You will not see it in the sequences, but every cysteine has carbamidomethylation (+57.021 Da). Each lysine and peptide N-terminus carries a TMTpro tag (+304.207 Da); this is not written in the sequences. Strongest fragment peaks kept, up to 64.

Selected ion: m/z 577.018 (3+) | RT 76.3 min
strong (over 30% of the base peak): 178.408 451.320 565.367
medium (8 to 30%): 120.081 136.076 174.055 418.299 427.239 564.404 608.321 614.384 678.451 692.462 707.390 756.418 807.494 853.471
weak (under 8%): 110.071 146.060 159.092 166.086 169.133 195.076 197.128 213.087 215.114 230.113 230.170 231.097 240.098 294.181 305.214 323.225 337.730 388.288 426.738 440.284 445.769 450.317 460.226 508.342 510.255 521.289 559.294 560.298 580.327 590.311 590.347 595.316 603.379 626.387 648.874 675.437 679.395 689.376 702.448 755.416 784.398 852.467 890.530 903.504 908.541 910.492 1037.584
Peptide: LFLETEQLK (very strong)
Theoretical neutral mass: 1728.0319 Da; Bond coverage: 8 of 8; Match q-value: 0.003; Protein: CD166 antigen (ALCAM, Q13740); Observed mass: 1728.032 Da
What each peak is: 451.32 -> y1, 564.40 -> y2, 692.46 -> y3, 418.30 -> b1, 565.37 -> b2, 678.45 -> b3, 807.49 -> b4, 908.54 -> b5, 1037.58 -> b6, 675.44 -> y3-NH3, 890.53 -> b5-H2O, 120.08 -> Imm-F, 305.21 -> whole tag

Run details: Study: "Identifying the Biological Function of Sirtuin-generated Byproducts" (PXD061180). Sample organism: Homo sapiens. Conditions of this sample: strain: HCT116; material: cell lysate; extract: soluble fraction after 48-58 °C heat gradient; multiplexed treatments: water control, O-acetyl-ADP-ribose, ADP-ribose, nicotinamide, NAD, AMP (1 mM each). enzyme=trypsin. Fragment spectra were generated by HCD and measured on Orbitrap Fusion Lumos.